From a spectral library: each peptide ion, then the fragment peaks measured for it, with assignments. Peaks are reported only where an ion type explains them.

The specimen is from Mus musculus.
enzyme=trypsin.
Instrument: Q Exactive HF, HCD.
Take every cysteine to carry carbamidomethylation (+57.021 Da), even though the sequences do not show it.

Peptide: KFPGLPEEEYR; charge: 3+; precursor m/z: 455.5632
120.081 100 immonium F
136.075 11 immonium Y
158.092 12 y1-NH3
175.118 52 y1
268.164 18 PGL internal
338.182 22 y2
411.683 9 y6^2+
430.243 8 b4
467.223 7 y3
515.332 7 a5
526.303 6 b5-NH3
543.330 7 b5
596.265 21 y4
707.296 9 y5-H2O
725.305 28 y5
822.359 13 y6
Match confidence: 99%

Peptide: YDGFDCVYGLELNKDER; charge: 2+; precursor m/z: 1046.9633
120.081 95 immonium F
136.075 50 immonium Y
158.091 9 y1-NH3
175.118 100 y1
279.095 12 b2
304.161 75 y2
336.117 12 b3
774.407 14 y6
903.447 15 y7
1016.534 14 y8
1073.555 88 y9
1236.611 100 y10
1335.682 23 y11
1674.734 17 b14
Match confidence: 99%